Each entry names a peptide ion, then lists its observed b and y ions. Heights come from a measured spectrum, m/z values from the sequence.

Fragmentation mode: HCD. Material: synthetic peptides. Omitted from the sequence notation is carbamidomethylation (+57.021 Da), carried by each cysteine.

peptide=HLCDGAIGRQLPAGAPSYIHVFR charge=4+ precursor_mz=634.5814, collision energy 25
175.119; 31 = y1,
251.150; 295 = b2,
279.661; 132 = y4^2+,
322.187; 72 = y2,
336.203; 68 = y5^2+,
417.735; 41 = y6^2+,
421.256; 144 = y3,
461.251; 22 = y7^2+,
463.907; 38 = b13^3+,
482.914; 53 = b14^3+,
506.593; 44 = b15^3+,
509.777; 940 = y8^2+,
526.208; 60 = b4,
545.296; 37 = y9^2+,
558.315; 366 = y4,
573.806; 37 = y10^2+,
611.311; 246 = b11^2+,
657.851; 149 = y12^2+,
659.838; 22 = b12^2+,
670.706; 67 = y19^3+,
671.399; 136 = y5,
695.356; 90 = b13^2+,
705.690; 122 = b20^3+,
723.867; 476 = b14^2+,
738.713; 52 = b21^3+,
759.386; 999 = b15^2+,
762.392; 246 = y21^3+,
800.086; 70 = y22^3+,
834.462; 95 = y6,
851.428; 165 = b17^2+,
921.494; 111 = y7,
932.960; 131 = b18^2+,
989.502; 90 = b19^2+,
1018.547; 266 = y8

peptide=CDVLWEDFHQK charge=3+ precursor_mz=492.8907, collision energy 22
147.113; 162 = y1,
275.171; 141 = y2,
276.065; 482 = b2,
280.153; 271 = y4^2+,
337.666; 266 = y5^2+,
375.133; 528 = b3,
402.188; 251 = y6^2+,
412.230; 141 = y3,
488.217; 374 = b4,
495.227; 978 = y7^2+,
551.769; 999 = y8^2+,
559.299; 180 = y4,
601.304; 896 = y9^2+,
658.817; 392 = y10^2+,
665.780; 66 = b10^2+,
674.326; 628 = y5,
803.368; 388 = y6,
918.366; 82 = b7,
989.448; 162 = y7

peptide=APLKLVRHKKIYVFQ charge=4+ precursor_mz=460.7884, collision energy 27
147.076; 469 = y1,
169.097; 95 = b2,
282.181; 29 = b3,
294.145; 72 = y2,
389.769; 19 = b7^2+,
391.264; 7 = b10^3+,
410.276; 15 = b4,
458.298; 16 = b8^2+,
483.314; 76 = b12^3+,
516.336; 966 = b13^3+,
522.345; 27 = b9^2+,
558.019; 10 = y13^3+,
565.359; 999 = b14^3+,
724.467; 64 = b12^2+,
774.001; 84 = b13^2+

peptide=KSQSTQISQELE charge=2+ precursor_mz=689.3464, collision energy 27
148.060; 462 = y1,
216.134; 28 = b2,
261.145; 849 = y2,
330.669; 24 = b6^2+,
344.193; 102 = b3,
387.211; 83 = b7^2+,
390.187; 138 = y3,
430.727; 86 = b8^2+,
431.225; 89 = b4,
494.757; 142 = b9^2+,
518.246; 65 = y4,
532.273; 105 = b5,
559.278; 999 = b10^2+,
605.278; 136 = y5,
615.820; 101 = b11^2+,
660.331; 207 = b6,
718.362; 35 = y6,
773.415; 607 = b7,
846.420; 14 = y7,
860.447; 199 = b8,
947.468; 6 = y8,
988.506; 212 = b9,
1034.500; 3 = y9,
1117.548; 711 = b10,
1230.632; 80 = b11

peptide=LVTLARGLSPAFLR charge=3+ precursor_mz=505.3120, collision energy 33
175.119; 33 = y1,
213.160; 62 = b2,
288.203; 5 = y2,
302.184; 26 = y5^2+,
314.207; 7 = b3,
345.700; 3 = y6^2+,
435.271; 14 = y3,
506.309; 20 = y4,
508.804; 7 = y9^2+,
544.322; 52 = y10^2+,
600.864; 78 = y11^2+,
603.361; 46 = y5,
613.866; 2 = b12^2+,
651.388; 999 = y12^2+,
690.393; 22 = y6,
700.922; 148 = y13^2+,
711.451; 4 = b7,
803.477; 3 = y7,
824.535; 4 = b8,
860.499; 28 = y8,
911.567; 7 = b9

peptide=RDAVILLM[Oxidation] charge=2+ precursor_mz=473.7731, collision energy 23
166.053; 858 = y1,
279.137; 497 = y2,
334.708; 101 = b6^2+,
391.250; 64 = b7^2+,
392.221; 154 = y3,
442.241; 39 = b4,
505.305; 34 = y4,
555.325; 303 = b5,
668.409; 737 = b6,
781.493; 999 = b7

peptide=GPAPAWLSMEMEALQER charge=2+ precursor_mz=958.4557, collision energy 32
155.081; 218 = b2,
175.119; 131 = y1,
226.119; 186 = b3,
304.162; 58 = y2,
323.171; 52 = b4,
394.208; 149 = b5,
432.220; 108 = y3,
545.304; 80 = y4,
580.288; 136 = b6,
616.341; 195 = y5,
693.372; 108 = b7,
745.384; 115 = y6,
761.855; 20 = y12^2+,
780.404; 20 = b8,
797.374; 11 = y13^2+,
845.900; 184 = y14^2+,
876.424; 226 = y7,
881.419; 9 = y15^2+,
911.444; 10 = b9,
1005.467; 272 = y8,
1040.487; 9 = b10,
1136.507; 272 = y9,
1223.539; 999 = y10,
1336.624; 535 = y11,
1522.703; 240 = y12,
1593.740; 95 = y13,
1690.793; 109 = y14,
1761.830; 53 = y15

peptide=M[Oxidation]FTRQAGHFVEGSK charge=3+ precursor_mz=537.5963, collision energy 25
147.113; 999 = y1,
291.166; 373 = y3,
402.206; 331 = y7^2+,
420.209; 121 = y4,
430.717; 152 = y8^2+,
473.222; 587 = b8^2+,
519.277; 529 = y5,
546.756; 338 = b9^2+,
596.290; 140 = b10^2+,
658.839; 304 = y12^2+,
666.346; 583 = y6,
689.322; 137 = b12^2+,
732.373; 300 = y13^2+,
732.838; 229 = b13^2+,
751.356; 115 = b6,
808.377; 239 = b7

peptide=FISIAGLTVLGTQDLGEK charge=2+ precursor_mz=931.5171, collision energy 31
147.113; 79 = y1,
261.160; 384 = b2,
333.177; 216 = y3,
348.192; 424 = b3,
446.261; 220 = y4,
461.276; 46 = b4,
532.313; 47 = b5,
561.288; 149 = y5,
589.334; 98 = b6,
689.346; 111 = y6,
702.419; 36 = b7,
790.394; 185 = y7,
803.466; 21 = b8,
847.416; 999 = y8,
902.535; 26 = b9,
960.500; 729 = y9,
1059.568; 392 = y10,
1160.616; 728 = y11,
1273.700; 174 = y12,
1330.721; 635 = y13,
1401.758; 428 = y14,
1514.842; 45 = y15,
1601.875; 133 = y16